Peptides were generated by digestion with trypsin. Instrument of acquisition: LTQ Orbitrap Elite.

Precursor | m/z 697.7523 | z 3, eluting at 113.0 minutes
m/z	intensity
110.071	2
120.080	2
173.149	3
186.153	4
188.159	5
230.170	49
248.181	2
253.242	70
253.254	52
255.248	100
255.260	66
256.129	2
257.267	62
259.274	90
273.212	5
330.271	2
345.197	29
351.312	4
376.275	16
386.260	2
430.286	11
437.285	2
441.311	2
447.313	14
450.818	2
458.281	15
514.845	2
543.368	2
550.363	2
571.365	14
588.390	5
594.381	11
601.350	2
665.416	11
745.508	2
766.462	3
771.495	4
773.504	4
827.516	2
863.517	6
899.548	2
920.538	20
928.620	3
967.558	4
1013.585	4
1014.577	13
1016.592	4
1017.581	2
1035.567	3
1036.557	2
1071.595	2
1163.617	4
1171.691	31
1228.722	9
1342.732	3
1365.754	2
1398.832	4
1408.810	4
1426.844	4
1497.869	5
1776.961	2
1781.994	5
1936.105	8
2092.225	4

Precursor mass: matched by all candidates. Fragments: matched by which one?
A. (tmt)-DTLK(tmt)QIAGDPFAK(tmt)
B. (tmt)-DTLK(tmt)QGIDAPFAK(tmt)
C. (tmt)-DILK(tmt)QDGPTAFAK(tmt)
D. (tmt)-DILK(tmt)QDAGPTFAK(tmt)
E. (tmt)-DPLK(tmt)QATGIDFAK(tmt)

Option C. Matches (b and y ions) = 5 for A, 5 for B, 15 for C, 12 for D and 5 for E.

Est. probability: 99%
Assignments: y1 376.28; y2 447.31; y3 594.38; y4 665.42; y5 766.46; y6 863.52; y7 920.54; y8 1035.57; y9 1163.62; b1 345.20; b2 458.28; b3 571.37; b4 928.62; b7 1228.72; b10 1497.87; b9-H2O 1408.81; a2 430.29; a3 543.37; GPT internal 256.13; K(tmt)QD internal 601.35; Imm-F 120.08; intact tag 230.17